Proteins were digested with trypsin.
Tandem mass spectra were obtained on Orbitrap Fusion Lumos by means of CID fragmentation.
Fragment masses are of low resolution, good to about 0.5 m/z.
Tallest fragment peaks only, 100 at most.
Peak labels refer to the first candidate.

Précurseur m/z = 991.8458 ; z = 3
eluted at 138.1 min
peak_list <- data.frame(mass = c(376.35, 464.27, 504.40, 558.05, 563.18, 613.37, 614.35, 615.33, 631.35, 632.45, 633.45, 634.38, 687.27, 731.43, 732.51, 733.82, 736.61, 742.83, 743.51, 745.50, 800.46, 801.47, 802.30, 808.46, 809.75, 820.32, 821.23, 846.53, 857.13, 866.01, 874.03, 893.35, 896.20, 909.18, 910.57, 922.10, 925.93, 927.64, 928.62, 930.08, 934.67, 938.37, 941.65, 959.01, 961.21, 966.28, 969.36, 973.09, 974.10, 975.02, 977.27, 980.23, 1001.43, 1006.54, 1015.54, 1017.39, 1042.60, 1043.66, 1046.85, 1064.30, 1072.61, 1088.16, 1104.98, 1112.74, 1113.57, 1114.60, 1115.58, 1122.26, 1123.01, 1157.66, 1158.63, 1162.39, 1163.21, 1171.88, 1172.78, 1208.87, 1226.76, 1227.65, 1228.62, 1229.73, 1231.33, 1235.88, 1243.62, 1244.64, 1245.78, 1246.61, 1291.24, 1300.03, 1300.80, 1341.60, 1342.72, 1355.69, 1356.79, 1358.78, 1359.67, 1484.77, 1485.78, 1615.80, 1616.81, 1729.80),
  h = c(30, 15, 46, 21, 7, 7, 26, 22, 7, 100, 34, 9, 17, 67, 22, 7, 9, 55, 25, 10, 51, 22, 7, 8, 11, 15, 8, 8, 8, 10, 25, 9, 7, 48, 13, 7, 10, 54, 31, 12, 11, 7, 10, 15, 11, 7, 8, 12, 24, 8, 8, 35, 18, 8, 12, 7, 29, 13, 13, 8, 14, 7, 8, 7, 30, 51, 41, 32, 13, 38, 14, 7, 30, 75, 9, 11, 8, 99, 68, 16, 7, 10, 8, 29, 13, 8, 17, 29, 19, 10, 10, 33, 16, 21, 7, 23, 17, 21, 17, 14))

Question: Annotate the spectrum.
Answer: y1 at 376.35, y2 at 504.40, y3 at 632.45, y4 at 731.43, y6 at 927.64, y6^2 at 464.27, y7 at 1042.60, y8 at 1157.66, y9 at 1244.64, y10 at 1358.78, y11^2 at 745.50, y13^2 at 874.03, y19^2 at 1208.87, b4 at 687.27, b5 at 800.46, b7 at 1001.43, b8 at 1114.60, b9 at 1227.65, b10 at 1355.69, b11 at 1484.77, b11^2 at 742.83, b12 at 1615.80, b12^2 at 808.46, b14^2 at 909.18, b17^2 at 1072.61, b18^2 at 1122.26, b19^2 at 1171.88, b20^2 at 1235.88, y6-17 at 910.57, b11-18^2 at 733.82, y3-18 or b9^2 at 614.35, b13 or y13-17 at 1729.80, y3 isotope at 633.45, y4 isotope at 732.51, b5 isotope at 801.47, y6 isotope at 928.62, y7 isotope at 1043.66, b8 isotope at 1115.58, y8 isotope at 1158.63, b9 isotope at 1228.62, y9 isotope at 1245.78, b10 isotope at 1356.79, y10 isotope at 1359.67, b11 isotope at 1485.78, b12 isotope at 1616.81

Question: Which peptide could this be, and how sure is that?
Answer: [TMT6plex]-NVDEISNLIQEMNSDDPVVQQK[TMT6plex] - 99%

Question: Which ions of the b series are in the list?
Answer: b4, b5, b7, b8, b9, b10, b11, b12, b14, b17, b18, b19 and b20.

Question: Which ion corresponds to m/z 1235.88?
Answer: The m/z 1235.88 peak is b20^2, meaning the first 20 residues (NVDEISNLIQEMNSDDPVVQ), charge 2+.

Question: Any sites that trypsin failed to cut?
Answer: The peptide contains none.